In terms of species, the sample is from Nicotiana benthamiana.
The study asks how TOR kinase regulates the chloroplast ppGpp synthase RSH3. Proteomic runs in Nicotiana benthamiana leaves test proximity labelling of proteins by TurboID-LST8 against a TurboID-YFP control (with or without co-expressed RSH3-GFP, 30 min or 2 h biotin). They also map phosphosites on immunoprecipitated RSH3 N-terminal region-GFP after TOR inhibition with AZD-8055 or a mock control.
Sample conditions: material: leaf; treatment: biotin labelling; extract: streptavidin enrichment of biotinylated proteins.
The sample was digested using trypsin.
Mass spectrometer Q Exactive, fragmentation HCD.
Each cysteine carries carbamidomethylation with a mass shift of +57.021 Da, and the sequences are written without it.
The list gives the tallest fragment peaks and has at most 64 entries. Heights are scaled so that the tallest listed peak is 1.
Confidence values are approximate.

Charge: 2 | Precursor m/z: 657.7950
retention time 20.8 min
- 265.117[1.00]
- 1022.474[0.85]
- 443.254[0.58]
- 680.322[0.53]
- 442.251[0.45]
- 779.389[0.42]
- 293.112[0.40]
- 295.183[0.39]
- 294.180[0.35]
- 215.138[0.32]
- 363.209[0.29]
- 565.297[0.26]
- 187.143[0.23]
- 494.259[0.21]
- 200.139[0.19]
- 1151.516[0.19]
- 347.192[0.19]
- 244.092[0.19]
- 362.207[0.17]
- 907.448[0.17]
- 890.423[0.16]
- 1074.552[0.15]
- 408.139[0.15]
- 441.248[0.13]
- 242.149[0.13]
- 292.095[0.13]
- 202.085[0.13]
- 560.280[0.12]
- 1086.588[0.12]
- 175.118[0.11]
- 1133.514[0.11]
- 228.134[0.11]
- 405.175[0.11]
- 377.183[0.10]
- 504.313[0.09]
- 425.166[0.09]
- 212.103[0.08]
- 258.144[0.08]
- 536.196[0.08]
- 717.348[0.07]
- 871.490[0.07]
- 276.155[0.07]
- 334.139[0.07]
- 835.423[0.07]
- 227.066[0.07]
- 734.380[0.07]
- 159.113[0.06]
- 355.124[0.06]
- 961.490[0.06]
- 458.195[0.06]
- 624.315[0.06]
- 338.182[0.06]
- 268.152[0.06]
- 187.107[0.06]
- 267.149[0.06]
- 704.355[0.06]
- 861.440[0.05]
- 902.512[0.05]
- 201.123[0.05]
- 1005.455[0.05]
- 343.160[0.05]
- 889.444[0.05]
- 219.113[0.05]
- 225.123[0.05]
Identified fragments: 276.155 = y2+ +EK | 347.192 = y3+ +A | 494.259 = y4+ +F | 565.297 = y5+ +A | 680.322 = y6+ +D | 779.389 = y7+ +V | 907.448 = y8+ +Q | 1022.474 = y9+ +D | 1151.516 = y10+ +E | 293.112 = b2+ +YE | 408.139 = b3+ +D | 536.196 = b4+ +Q | 258.144 = y2-H2O+ | 889.444 = y8-H2O+ | 890.423 = y8-NH3+ | 1005.455 = y9-NH3+ | 1133.514 = y10-H2O+ | 265.117 = a2+ | 200.139 = int(QV-CO) | 219.113 = int(AF) | 228.134 = int(QV) | 244.092 = int(DQ) | 334.139 = int(DAF) | 343.160 = int(DQV) | 405.175 = int(DAFA)
Candidate peptides:
- YEDQVDAFAEK	confident
Modifications: none | Backbone bonds with an ion: 9 of 10 | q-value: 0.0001 | Neutral mass: 1313.575 Da